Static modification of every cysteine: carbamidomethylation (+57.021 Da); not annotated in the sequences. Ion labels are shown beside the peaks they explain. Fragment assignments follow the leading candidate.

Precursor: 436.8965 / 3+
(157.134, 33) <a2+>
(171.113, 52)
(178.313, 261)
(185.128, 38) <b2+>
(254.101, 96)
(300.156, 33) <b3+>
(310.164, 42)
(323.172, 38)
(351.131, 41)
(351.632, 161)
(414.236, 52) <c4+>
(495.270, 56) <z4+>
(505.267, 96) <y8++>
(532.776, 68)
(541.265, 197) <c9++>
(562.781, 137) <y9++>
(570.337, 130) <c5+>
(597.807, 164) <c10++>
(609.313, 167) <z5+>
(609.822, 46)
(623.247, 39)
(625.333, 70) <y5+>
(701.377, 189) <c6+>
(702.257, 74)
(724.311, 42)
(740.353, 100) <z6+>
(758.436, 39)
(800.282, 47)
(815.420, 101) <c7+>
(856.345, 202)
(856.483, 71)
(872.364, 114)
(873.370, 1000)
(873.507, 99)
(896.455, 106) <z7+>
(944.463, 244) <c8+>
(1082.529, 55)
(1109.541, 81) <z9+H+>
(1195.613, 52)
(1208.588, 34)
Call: ALDPRMNEHLL - confident
Elemental formula: C56H93N17O17S
Calculated monoisotopic mass: 1307.6656 Da
Cleavages seen: 9 of 10
Protein's organism: Homo sapiens
Measured neutral mass: 1307.668 Da
Stretches of unproven order: A1-L2

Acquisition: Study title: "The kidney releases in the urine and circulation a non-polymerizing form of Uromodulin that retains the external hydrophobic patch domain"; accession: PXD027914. This one is from Homo sapiens. Conditions of this sample: method: Orbitrap Fusion Lumos, chymotrypsin digest, EThcD. Peptides were produced with chymotrypsin as the protease. Fragmentation method: EThcD.